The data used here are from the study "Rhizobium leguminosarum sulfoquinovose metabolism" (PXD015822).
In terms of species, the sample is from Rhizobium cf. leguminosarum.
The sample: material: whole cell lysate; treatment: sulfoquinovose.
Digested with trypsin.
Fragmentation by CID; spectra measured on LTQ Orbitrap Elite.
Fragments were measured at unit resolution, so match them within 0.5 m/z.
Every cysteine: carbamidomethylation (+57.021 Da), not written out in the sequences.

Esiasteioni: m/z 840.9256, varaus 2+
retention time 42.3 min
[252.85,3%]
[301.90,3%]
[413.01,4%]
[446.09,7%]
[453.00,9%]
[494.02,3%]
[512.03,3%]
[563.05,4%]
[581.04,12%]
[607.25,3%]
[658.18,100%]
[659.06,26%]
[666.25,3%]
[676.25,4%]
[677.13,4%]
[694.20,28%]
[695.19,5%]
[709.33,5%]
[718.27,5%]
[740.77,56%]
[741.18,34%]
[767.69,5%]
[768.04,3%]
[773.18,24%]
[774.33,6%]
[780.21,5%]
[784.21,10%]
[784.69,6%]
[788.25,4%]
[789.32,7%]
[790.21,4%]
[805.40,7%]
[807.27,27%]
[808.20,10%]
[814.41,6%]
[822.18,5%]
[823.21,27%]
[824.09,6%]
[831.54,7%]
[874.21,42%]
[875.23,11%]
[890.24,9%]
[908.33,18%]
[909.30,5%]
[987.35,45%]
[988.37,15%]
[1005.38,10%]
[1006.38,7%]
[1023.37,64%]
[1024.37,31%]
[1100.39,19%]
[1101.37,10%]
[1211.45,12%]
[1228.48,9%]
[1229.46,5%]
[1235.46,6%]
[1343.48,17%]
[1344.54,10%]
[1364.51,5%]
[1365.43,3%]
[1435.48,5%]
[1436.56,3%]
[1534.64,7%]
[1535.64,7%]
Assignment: LSHDQLLTDPDEAVK
Reliability: confident, 99%
Close rivals: n/a
Calculated monoisotopic mass: 1679.8366 Da
Precursor mass error: +0.0 ppm
Explained intensity: 82%
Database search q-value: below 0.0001
Observed mass: 1679.837 Da
Order taken from the database: P10-D11
Ions assigned: 446.09 = y4, 453.00 = b4, 494.02 = y9²⁺, 563.05 = b5-H2O, 581.04 = b5, 658.18 = y6, 659.06 = y6 13C, 666.25 = a6, 676.25 = b6-H2O, 694.20 = b6, 695.19 = b6 13C, 740.77 = y13²⁺, 767.69 = b14²⁺, 773.18 = y7, 774.33 = y7 13C, 784.21 = y14²⁺, 789.32 = b7-H2O, 807.27 = b7, 808.20 = b7 13C, 874.21 = y8, 875.23 = y8 13C, 890.24 = b8-H2O, 908.33 = b8, 909.30 = b8 13C, 987.35 = y9, 988.37 = y9 13C, 1005.38 = b9-H2O, 1023.37 = b9, 1024.37 = b9 13C, 1100.39 = y10, 1101.37 = y10 13C, 1211.45 = y11-NH3, 1228.48 = y11, 1229.46 = y11 13C, 1235.46 = b11, 1343.48 = y12, 1344.54 = y12 13C, 1364.51 = b12, 1365.43 = b12 13C, 1435.48 = b13, 1436.56 = b13 13C, 1534.64 = b14, 1535.64 = b14 13C